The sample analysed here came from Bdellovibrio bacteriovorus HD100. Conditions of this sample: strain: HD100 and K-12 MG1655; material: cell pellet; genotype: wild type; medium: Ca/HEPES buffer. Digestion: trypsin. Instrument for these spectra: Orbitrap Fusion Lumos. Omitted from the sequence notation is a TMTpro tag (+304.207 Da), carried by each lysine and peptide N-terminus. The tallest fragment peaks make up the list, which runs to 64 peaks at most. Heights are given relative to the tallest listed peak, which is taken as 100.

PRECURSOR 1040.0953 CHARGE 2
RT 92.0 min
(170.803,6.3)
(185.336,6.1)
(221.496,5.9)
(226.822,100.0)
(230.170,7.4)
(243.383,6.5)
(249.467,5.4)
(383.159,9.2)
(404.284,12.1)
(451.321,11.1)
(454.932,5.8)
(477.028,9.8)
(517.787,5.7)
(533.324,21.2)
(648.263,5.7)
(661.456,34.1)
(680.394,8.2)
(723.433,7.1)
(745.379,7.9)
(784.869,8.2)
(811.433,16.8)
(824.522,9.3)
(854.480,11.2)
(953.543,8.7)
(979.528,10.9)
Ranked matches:
* LDFMPALYYPIK - 60%
* LDFMPALYYPLK - 35%
Observed mass: 2078.176 Da
Explained peaks, taking the likeliest candidate:
451.321: y1+
661.456: y3+
824.522: y4+
533.324: b2+
680.394: b3+
811.433: b4+
979.528: b6+